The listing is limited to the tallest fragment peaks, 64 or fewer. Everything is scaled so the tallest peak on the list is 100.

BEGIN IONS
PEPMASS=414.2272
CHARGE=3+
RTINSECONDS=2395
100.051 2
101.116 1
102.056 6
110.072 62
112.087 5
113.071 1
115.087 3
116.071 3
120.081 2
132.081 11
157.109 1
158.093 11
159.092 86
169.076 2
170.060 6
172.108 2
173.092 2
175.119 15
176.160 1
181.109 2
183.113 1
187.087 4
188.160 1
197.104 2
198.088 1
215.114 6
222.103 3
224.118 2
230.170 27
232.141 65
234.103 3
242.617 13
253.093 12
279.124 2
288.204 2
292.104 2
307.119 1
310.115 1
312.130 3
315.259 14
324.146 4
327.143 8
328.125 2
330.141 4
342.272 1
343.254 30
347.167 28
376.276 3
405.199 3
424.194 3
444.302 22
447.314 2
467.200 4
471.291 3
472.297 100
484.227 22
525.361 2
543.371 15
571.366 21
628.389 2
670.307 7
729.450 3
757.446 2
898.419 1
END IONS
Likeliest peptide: [TMT6plex]-LEVWHDGR, probability 0.99
Mods: a TMT 6/10/11-plex tag on the N-terminus; Mass error: +2.8 ppm; Cleavages seen: 7 of 7; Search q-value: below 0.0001; Protein match: Soluble scavenger receptor cysteine-rich domain-containing protein SSC5D (Ssc5d, Q8BV57); Precursor neutral mass: 1239.660 Da; Order taken from the database: none
Peak annotations:
| m/z | ion |
|---|---|
| 472.297 | b_2 |
| 159.092 | Imm-W |
| 232.141 | y_2 |
| 110.072 | Imm-H |
| 343.254 | b_1 |
| 347.167 | y_3 |
| 230.170 | whole tag |
| 484.227 | y_4 |
| 444.302 | a_2 |
| 571.366 | b_3 |
| 543.371 | a_3 |
| 175.119 | y_1 |
| 315.259 | a_1 |
| 242.617 | y_4(2+) |
| 253.093 | internal HD |
| 158.093 | y_1-NH3 |
| 327.143 | y_5-NH3(2+) |
| 670.307 | y_5 |
| 215.114 | y_2-NH3 |
| 102.056 | Imm-E |
| 112.087 | Imm-R-NH3 |
| 324.146 | internal WH |
| 330.141 | y_3-NH3 |
| 467.200 | y_4-NH3 |
| 234.103 | y_4-NH3(2+) |
| 729.450 | a_4 |
| 757.446 | b_4 |
| 157.109 | y_1-H2O |
| 310.115 | internal HDG |
| 898.419 | y_7 |

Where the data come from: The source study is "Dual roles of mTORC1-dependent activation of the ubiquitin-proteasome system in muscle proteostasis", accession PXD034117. The sample derives from Mus musculus. Enzyme: trypsin. Recorded on Q Exactive HF.